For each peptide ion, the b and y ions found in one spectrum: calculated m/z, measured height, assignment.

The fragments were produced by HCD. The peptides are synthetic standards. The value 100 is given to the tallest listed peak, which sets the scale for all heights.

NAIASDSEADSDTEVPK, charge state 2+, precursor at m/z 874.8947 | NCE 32
147.1128 7 y1
186.0873 81 b2
244.1656 70 y2
299.1714 100 b3
343.2340 13 y3
370.2085 13 b4
457.2405 2 b5
472.2766 4 y4
572.2675 1 b6
573.3243 15 y5
688.3512 4 y6
690.2941 1 y13^2
775.3832 15 y7
788.3421 1 b8
890.4102 11 y8
961.4473 18 y9
1177.5219 17 y11
1292.5488 13 y12
1379.5809 27 y13
1450.6180 39 y14
1563.7020 4 y15

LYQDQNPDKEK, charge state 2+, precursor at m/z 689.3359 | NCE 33
147.1128 25 y1
276.1554 24 y2
277.1547 53 b2
404.2504 45 y3
405.2133 15 b3
429.7194 5 y7^2
487.2329 3 y8^2
519.2773 8 y4
520.2402 16 b4
551.2622 49 y9^2
551.7618 26 b9^2
616.3301 100 y5
632.7938 82 y10^2
648.2988 5 b5
730.3730 36 y6
762.3417 10 b6
858.4316 32 y7
973.4585 77 y8
1101.5171 54 y9
1102.5164 29 b9
1231.5590 7 b10
1264.5804 10 y10

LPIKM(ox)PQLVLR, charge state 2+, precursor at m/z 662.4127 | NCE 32
175.1190 29 y1
211.1441 50 b2
288.2030 6 y2
324.2282 16 b3
387.2714 5 y3
452.3231 22 b4
500.3555 3 y4
500.8022 32 y8^2
557.3443 9 y9^2
599.3585 9 b5
605.8707 70 y10^2
628.4141 4 y5
725.4669 100 y6
872.5023 43 y7
1000.5972 27 y8
1113.6813 13 y9
1210.7340 4 y10

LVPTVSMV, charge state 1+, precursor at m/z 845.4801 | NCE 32
213.1598 14 b2
249.1267 19 y2
310.2125 3 b3
336.1588 8 y3
411.2602 20 b4
435.2272 9 y4
510.3286 6 b5
536.2748 2 y5
597.3607 4 b6
633.3276 100 y6
728.4011 4 b7
732.3961 4 y7

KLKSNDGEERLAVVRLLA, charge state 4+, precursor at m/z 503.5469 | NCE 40
203.1390 8 y2
242.1863 17 b2
343.6952 1 b6^2
370.2813 1 b3
457.3133 3 b4
472.3242 11 y4
565.9882 3 b15^3
570.3666 56 y10^2
571.3926 33 y5
579.2991 3 b10^2
590.6671 17 y16^3
628.3618 11 y17^3
634.8879 22 y11^2
663.3986 100 y12^2
670.4610 18 y6
671.3597 3 b12^2
720.9121 28 y13^2
741.4981 14 y7
770.4281 3 b14^2
777.9335 14 y14^2
821.4496 69 y15^2
854.5822 8 y8
885.4971 6 y16^2

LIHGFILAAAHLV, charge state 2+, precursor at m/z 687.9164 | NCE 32
118.0863 1 y1
227.1754 5 b2
231.1703 11 y2
364.2343 54 b3
368.2292 36 y3
421.2558 14 b4
433.2683 6 b8^2
439.2664 8 y4
468.7869 5 b9^2
504.3055 2 b10^2
510.3035 10 y5
568.3242 25 b5
572.8349 41 b11^2
574.8324 100 y11^2
581.3406 12 y6
629.3770 10 b12^2
631.3744 6 y12^2
681.4083 17 b6
694.4246 15 y7
794.4923 11 b7
807.5087 9 y8
865.5294 14 b8
936.5665 21 b9
954.5771 10 y9
1007.6036 53 b10
1011.5986 34 y10
1148.6575 11 y11

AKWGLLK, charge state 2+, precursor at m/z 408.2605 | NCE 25
147.1128 12 y1
200.1394 16 b2
260.1969 6 y2
372.7420 19 y6^2
373.2809 2 y3
386.2187 4 b3
430.3024 14 y4
556.3242 3 b5
616.3817 100 y5
669.4083 6 b6
744.4767 4 y6

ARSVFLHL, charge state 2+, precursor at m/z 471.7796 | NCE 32
269.1608 27 y2
406.2323 20 b7^2
414.2459 3 b4
561.3143 24 b5
628.3817 1 y5
674.3984 100 b6
715.4138 2 y6
811.4573 4 b7

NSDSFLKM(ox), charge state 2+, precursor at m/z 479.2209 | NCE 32
166.0532 99 y1
202.0822 42 b2
294.1482 100 y2
317.1092 7 b3
407.2323 49 y3
554.3007 27 y4
641.3327 43 y5
756.3597 30 y6
843.3917 12 y7

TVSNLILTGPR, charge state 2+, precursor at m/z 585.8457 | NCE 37
175.1190 6 y1
201.1234 43 b2
272.1717 7 y2
288.1554 5 b3
329.1932 18 y3
402.1983 3 b4
430.2408 26 y4
515.2824 5 b5
543.3250 61 y5
656.4090 61 y6
769.4930 20 y7
883.5359 18 y8
970.5680 100 y9

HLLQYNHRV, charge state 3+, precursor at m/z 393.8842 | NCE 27
118.0863 3 y1
206.1268 23 y3^2
246.6501 11 b4^2
251.1503 86 b2
263.1483 11 y4^2
274.1874 23 y2
344.6799 14 y5^2
364.2343 45 b3
408.7092 11 y6^2
411.2463 91 y3
453.7327 3 b7^2
465.2512 45 y7^2
492.2929 91 b4
521.7933 30 y8^2
525.2892 100 y4
531.7832 3 b8^2
655.3562 21 b5
688.3525 64 y5
769.3992 5 b6
816.4111 18 y6
929.4952 2 y7

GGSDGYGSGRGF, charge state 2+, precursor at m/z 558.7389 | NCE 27
115.0502 3 b2
166.0863 2 y1
202.0822 7 b3
223.1077 3 y2
317.1092 10 b4
372.1772 2 y7^2
374.1306 5 b5
379.2088 2 y3
436.2303 12 y4
458.2014 2 y9^2
476.1994 1 b11^2
501.7174 6 y10^2
523.2623 15 y5
537.1940 7 b6
580.2838 100 y6
594.2155 2 b7
743.3471 27 y7
800.3686 36 y8
894.3701 2 b10
915.3955 14 y9
1002.4276 2 y10